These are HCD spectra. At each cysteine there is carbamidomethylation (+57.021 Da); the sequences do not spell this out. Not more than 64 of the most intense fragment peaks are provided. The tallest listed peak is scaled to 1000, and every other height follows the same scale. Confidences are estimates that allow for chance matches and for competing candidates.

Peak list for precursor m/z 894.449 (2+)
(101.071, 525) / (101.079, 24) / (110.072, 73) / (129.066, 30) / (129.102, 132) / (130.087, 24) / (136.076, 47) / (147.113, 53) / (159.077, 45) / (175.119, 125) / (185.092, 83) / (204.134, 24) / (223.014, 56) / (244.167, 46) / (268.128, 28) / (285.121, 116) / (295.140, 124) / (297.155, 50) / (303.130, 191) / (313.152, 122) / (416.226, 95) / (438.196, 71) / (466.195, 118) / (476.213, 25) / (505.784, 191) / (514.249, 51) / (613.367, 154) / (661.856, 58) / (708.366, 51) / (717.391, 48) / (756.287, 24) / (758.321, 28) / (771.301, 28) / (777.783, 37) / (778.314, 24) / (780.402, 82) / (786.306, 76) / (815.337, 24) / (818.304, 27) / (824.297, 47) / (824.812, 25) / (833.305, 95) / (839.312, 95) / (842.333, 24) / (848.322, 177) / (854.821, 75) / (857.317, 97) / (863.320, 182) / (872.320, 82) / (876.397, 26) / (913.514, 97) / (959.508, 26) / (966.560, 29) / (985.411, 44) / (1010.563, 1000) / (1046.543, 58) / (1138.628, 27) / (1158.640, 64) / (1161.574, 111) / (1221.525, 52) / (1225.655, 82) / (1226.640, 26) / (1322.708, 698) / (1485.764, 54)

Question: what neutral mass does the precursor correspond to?
Result 1786.883 Da; calc: (m/z − 1.00728) × 2.

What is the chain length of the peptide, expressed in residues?
17 amino acid residues.

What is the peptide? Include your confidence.
SSQYPSQPPVTTVGPSR
Conf.: near certain

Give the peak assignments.
175.119  y1
416.226  y4
717.391  y7
913.514  y9
1010.563  y10
505.784  y10^2
1138.628  y11
1225.655  y12
1322.708  y13
661.856  y13^2
1485.764  y14
303.130  b3
466.195  b4
285.121  b3-H2O
438.196  a4
185.092  int. PS
295.140  int. PSQ-H2O
313.152  int. PSQ
476.213  int. SQYP
101.071  imm Q
136.076  imm Y

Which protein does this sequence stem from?
Tumor susceptibility gene 101 protein (TSG101, Q99816), residues 201 to 217.